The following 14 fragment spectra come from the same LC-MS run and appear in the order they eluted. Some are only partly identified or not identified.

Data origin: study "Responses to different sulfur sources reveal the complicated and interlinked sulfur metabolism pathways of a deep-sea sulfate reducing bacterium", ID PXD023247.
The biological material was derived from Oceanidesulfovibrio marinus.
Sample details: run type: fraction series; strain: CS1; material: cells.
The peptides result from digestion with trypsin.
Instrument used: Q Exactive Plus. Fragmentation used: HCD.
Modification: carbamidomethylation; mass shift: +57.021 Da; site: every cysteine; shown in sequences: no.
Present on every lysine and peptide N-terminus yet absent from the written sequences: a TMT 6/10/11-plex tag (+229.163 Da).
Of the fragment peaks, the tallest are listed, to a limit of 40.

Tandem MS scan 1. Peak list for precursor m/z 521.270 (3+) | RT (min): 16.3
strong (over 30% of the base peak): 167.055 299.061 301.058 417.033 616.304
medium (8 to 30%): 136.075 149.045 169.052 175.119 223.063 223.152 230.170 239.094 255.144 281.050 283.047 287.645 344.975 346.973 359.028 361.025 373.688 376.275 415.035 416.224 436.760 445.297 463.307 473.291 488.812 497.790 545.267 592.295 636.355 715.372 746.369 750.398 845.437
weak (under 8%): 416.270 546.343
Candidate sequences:
* SVGYNSDM(+15.99)SK - confident, 99%
Assigned peaks:
- 463.307: y2
- 473.291: b3
- 136.075: Imm-Y
- 636.355: b4
- 376.275: y1
- 230.170: intact tag
- 750.398: b5
- 223.152: y2-H2O^2
- 445.297: a3
- 416.270: b2
- 546.343: y3-CH4SO

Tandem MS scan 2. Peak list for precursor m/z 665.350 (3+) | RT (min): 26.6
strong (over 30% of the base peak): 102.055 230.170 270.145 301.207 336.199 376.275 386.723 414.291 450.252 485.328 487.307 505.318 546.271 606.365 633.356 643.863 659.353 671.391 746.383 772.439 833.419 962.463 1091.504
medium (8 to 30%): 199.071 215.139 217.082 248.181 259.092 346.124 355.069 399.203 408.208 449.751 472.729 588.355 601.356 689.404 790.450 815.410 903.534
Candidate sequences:
* NSDLSSEELTT(-18.01)TEK - likely, 70%
* NSDLSSEELTTT(-18.01)EK - unlikely, 15%
Assigned peaks, taking the likeliest candidate:
- 230.170: intact tag
- 1091.504: b8
- 772.439: y5-H2O
- 659.353: b4
- 671.391: y4-H2O
- 376.275: y1
- 102.055: Imm-E
- 386.723: y5-H2O^2
- 546.271: b3
- 746.383: b5
- 962.463: b7
- 505.318: y2
- 336.199: y4-H2O^2
- 606.365: y3
- 833.419: b6
- 487.307: y2-H2O
- 815.410: b6-H2O
- 588.355: y3-H2O
- 259.092: internal EE
- 199.071: internal SE-H2O
- 217.082: internal SE
- 790.450: y5
- 689.404: y4
- 903.534: y6
- 215.139: internal LT
- 346.124: internal SEE

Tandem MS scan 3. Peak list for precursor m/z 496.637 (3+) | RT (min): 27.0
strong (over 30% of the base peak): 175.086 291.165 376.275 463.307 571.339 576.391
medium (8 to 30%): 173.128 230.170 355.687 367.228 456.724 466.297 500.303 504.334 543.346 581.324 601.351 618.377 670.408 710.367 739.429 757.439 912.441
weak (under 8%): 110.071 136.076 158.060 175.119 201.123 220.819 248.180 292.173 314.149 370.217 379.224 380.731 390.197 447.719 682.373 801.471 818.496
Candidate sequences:
* VGNAVSLNQK - confident, 99%
Assigned peaks:
- 376.275: y1
- 571.339: b4
- 230.170: intact tag
- 618.377: y3
- 500.303: b3
- 504.334: y2
- 757.439: b6
- 670.408: b5
- 739.429: b6-H2O
- 601.351: y3-NH3
- 543.346: a4
- 818.496: y5
- 801.471: y5-NH3

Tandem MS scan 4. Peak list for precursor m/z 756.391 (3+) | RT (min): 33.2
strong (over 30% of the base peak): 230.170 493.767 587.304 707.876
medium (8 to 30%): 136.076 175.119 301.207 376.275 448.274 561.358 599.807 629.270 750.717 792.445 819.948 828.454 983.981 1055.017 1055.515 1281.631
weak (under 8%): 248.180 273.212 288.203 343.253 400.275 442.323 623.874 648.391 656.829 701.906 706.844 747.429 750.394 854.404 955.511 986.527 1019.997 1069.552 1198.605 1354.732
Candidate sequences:
* AFISSGYNPDKPMED(-18.01)R - possible, 50%
* AFISSGYNPDKPME(-18.01)DR - possible, 40%
Assigned peaks, taking the likeliest candidate:
- 493.767: y6^2
- 230.170: intact tag
- 301.207: b1
- 599.807: y8^2
- 1281.631: b10
- 750.717: precursor-NH3^3
- 629.270: y5
- 136.076: Imm-Y
- 792.445: b6
- 175.119: y1
- 561.358: b3
- 448.274: b2
- 819.948: b11^2
- 983.981: y15^2
- 1069.552: b8
- 986.527: y6
- 273.212: a1
- 648.391: b4
- 656.829: y9^2
- 955.511: b7
- 1198.605: y8

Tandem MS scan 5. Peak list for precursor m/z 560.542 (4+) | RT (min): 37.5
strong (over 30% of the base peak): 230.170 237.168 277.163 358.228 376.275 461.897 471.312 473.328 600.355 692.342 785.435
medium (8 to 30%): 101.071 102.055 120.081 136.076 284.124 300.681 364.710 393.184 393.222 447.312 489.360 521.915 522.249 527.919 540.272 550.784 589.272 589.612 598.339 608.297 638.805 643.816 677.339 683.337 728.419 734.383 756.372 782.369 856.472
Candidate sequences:
* QIEQGAPADVFASANPK with a calcium ion in place of two protons (+37.947 Da) (unlocalised) - probable, 90%
Assigned peaks:
- 473.328: y2
- 692.342: y11^2
- 376.275: y1
- 237.168: y2^2
- 471.312: b2
- 600.355: b3
- 785.435: b5
- 230.170: intact tag
- 358.228: b1
- 756.372: y13^2
- 120.081: Imm-F
- 101.071: Imm-Q
- 102.055: Imm-E
- 364.710: y5-NH3^2
- 856.472: b6
- 683.337: y11-H2O^2
- 728.419: b4
- 643.816: y10^2
- 608.297: y9^2

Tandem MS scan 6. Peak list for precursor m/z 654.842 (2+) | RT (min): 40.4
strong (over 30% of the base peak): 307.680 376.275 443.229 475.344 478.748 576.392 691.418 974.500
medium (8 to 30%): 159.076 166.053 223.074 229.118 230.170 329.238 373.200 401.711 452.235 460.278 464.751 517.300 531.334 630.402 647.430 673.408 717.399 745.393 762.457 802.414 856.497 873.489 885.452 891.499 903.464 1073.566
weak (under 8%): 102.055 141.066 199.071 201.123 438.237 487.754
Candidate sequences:
* STIVPEMVGM(+15.99) - likely, 75%
Assigned peaks:
- 223.074: y2
- 630.402: b4
- 230.170: intact tag
- 166.053: y1
- 159.076: y2-CH4SO
- 531.334: b3
- 856.497: b6
- 102.055: Imm-E

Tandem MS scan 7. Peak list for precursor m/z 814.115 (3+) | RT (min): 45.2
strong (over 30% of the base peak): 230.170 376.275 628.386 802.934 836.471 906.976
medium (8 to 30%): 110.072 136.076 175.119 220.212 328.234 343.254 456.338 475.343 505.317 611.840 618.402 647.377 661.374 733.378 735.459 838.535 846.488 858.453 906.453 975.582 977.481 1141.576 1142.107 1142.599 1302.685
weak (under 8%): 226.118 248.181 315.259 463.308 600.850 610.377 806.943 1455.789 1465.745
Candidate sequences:
* LLGDPIHPQVPADPEFSK and a sodium ion in place of a proton (+21.982 Da), position not fixed by the fragments - probable, 90%
Assigned peaks:
- 628.386: b4
- 836.471: y5
- 802.934: b13^2
- 906.976: y14^2
- 376.275: y1
- 230.170: intact tag
- 110.072: Imm-H
- 733.378: y11^2
- 858.453: y13^2
- 343.254: b1
- 975.582: b7
- 456.338: b2
- 1141.576: y8
- 1465.745: y11
- 610.377: y3
- 315.259: a1
- 226.118: internal PQ
- 463.308: y2
- 600.850: b9^2

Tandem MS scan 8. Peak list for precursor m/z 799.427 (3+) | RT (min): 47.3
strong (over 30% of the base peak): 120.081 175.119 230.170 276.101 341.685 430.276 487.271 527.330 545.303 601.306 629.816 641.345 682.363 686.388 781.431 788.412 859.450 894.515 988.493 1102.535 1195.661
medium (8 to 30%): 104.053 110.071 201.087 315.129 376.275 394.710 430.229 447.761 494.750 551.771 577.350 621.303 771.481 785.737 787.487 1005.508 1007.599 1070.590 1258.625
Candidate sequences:
* QEPGFAENVGMILVHN(+0.98)GVVR - confident, 99%
Assigned peaks:
- 430.276: y4
- 682.363: y6
- 545.303: y5
- 487.271: b2
- 894.515: y8
- 788.412: b5
- 781.431: y7
- 1195.661: y11
- 859.450: b6
- 341.685: y6^2
- 120.081: Imm-F
- 1102.535: b8
- 175.119: y1
- 988.493: b7
- 641.345: b4
- 230.170: intact tag
- 1007.599: y9
- 110.071: Imm-H
- 201.087: internal AE
- 104.053: Imm-M
- 315.129: internal AEN
- 447.761: y8^2
- 1258.625: b10

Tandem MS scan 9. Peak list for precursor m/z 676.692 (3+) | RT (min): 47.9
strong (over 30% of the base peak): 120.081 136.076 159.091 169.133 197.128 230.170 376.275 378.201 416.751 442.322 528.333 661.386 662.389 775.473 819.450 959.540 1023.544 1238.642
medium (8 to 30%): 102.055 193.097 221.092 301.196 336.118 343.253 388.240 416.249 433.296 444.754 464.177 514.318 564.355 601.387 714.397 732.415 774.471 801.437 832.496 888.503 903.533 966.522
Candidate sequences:
* IGGAFGSFGWSGE(-18.01)STK - possible, 50%
* IGGAFGSFGWS(-18.01)GESTK - unlikely, 30%
Assigned peaks, taking the likeliest candidate:
- 159.091: Imm-W
- 120.081: Imm-F
- 528.333: b4
- 819.450: b7
- 230.170: intact tag
- 1023.544: b9
- 376.275: y1
- 801.437: b7-H2O
- 732.415: b6
- 714.397: y5-H2O
- 343.253: b1
- 966.522: b8
- 564.355: y3

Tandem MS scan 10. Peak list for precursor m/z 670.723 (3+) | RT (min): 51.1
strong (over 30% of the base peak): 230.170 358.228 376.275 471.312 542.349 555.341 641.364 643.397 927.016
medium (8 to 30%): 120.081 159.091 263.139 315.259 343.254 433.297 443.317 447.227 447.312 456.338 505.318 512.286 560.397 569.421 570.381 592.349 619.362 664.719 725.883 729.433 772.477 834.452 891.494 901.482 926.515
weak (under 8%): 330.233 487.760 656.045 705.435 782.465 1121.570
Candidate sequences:
* ITAVDGDVLSVELAK + a sodium ion in place of a proton (+21.982 Da) (site open) - possible, 40%
Assigned peaks:
- 555.341: y8^2
- 230.170: intact tag
- 641.364: y10^2
- 376.275: y1
- 343.254: b1
- 834.452: y14^2
- 729.433: b5
- 901.482: b7
- 447.312: y2
- 315.259: a1
- 560.397: y3
- 664.719: precursor-H2O^3

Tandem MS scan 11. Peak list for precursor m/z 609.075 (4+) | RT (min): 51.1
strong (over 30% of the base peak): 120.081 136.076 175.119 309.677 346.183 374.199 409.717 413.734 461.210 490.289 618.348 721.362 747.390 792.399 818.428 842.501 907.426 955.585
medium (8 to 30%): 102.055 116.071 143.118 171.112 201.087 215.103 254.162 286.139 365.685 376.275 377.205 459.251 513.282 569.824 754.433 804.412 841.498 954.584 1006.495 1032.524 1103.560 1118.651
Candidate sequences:
* RPEVDAQLVAENIAMQLER with a sodium ion in place of a proton (+21.982 Da); the site is not settled - unlikely, 25%
Assigned peaks:
- 374.199: y6^2
- 175.119: y1
- 413.734: b5^2
- 286.139: internal VDA
- 569.824: b8^2
- 513.282: b7^2
- 102.055: Imm-E
- 804.412: y14^2

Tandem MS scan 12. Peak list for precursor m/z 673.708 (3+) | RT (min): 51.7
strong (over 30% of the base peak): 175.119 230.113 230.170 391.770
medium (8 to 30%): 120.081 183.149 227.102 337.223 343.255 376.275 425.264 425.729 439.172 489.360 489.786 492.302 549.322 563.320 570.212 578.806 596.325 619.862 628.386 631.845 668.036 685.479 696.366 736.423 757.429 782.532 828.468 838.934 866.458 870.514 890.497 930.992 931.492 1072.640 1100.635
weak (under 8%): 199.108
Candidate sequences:
* LVADELLADQGNALGIR with a sodium ion in place of a proton (+21.982 Da); the site is not settled - possible, 40%
Assigned peaks:
- 175.119: y1
- 230.170: intact tag
- 696.366: y13^2
- 628.386: b4
- 828.468: y8
- 631.845: y12^2
- 757.429: b5
- 668.036: precursor-NH3^3
- 343.255: b1
- 838.934: y16^2
- 870.514: b6

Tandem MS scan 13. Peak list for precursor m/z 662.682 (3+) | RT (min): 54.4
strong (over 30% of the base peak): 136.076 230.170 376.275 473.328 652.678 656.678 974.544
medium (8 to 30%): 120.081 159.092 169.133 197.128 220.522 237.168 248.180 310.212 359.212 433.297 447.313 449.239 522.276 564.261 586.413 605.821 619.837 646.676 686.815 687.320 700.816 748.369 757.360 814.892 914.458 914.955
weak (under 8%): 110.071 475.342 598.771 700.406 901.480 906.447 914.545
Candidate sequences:
* EYPELVESWLPK plus a calcium ion in place of two protons (+37.947 Da), site not determined - probable, 90%
Assigned peaks:
- 473.328: y2
- 230.170: intact tag
- 376.275: y1
- 656.678: precursor-H2O^3
- 136.076: Imm-Y
- 359.212: b1
- 159.092: Imm-W
- 748.369: b4
- 237.168: y2^2
- 586.413: y3
- 619.837: y8^2
- 522.276: b2

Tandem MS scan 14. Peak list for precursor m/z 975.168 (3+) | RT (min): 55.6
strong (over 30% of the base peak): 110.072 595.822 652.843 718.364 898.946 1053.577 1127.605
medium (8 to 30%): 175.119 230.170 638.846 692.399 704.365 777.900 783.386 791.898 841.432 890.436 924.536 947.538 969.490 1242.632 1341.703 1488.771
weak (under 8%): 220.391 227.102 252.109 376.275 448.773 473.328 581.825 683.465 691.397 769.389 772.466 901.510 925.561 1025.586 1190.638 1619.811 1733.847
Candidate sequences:
* TLNIN(-17.03)GVEHNMFVDPEESLANVLR - unlikely, 20%
* TLN(-17.03)INGVEHNMFVDPEESLANVLR - unlikely, 20%
Assigned peaks, taking the likeliest candidate:
- 652.843: b10^2
- 1127.605: y10
- 718.364: b11^2
- 110.072: Imm-H
- 898.946: b14^2
- 595.822: b9^2
- 1053.577: b8
- 791.898: b12^2
- 1242.632: y11
- 1341.703: y12
- 1488.771: y13
- 841.432: b13^2
- 890.436: b14-NH3^2
- 230.170: intact tag
- 175.119: y1
- 924.536: b7
- 969.490: precursor-NH3^3
- 783.386: b12-NH3^2
- 1619.811: y14
- 772.466: y7
- 252.109: internal HN
- 901.510: y8
- 1190.638: b9
- 1733.847: y15
- 1025.586: a8
- 227.102: internal PE